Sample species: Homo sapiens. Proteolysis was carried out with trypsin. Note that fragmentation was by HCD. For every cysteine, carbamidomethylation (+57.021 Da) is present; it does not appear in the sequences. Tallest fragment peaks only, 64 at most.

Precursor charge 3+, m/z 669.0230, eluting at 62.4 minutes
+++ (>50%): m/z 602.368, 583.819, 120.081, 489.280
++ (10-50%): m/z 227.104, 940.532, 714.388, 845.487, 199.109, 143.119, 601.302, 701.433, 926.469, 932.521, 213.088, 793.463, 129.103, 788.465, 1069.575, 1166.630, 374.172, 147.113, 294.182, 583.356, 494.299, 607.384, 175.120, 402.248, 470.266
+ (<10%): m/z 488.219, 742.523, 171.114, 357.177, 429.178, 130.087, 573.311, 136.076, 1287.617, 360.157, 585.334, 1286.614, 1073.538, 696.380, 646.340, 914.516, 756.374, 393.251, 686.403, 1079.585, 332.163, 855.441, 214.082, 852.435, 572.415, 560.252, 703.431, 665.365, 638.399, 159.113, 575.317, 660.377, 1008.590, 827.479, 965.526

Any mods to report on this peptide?
No.

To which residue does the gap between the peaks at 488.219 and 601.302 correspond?
A residue mass of 113.084, that of leucine or isoleucine (L/I), matches the observed gap of 113.083.

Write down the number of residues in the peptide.
Residue count: 19.

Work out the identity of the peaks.
* 175.120 = y(1)
* 402.248 = y(3)
* 489.280 = y(4)
* 602.368 = y(5)
* 701.433 = y(6)
* 788.465 = y(7)
* 845.487 = y(8)
* 932.521 = y(9)
* 1079.585 = y(10)
* 646.340 = y(12)++
* 488.219 = b(5)
* 601.302 = b(6)
* 714.388 = b(7)
* 926.469 = b(9)
* 1073.538 = b(10)
* 585.334 = y(5)-NH3
* 827.479 = y(8)-H2O
* 914.516 = y(9)-H2O
* 696.380 = b(7)-H2O
* 1286.614 = b(13)-H2O
* 573.311 = a(6)
* 171.114 = int. PT-CO
* 199.109 = int. PT
* 213.088 = int. PD
* 357.177 = int. PTSA
* 360.157 = int. PDF
* 470.266 = int. PTSAI
* 120.081 = immonium F
* 1287.617 = b(13)-H2O isotope

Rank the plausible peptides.
1. MPTSAILPDFSGSVISNIR [firm, 99%]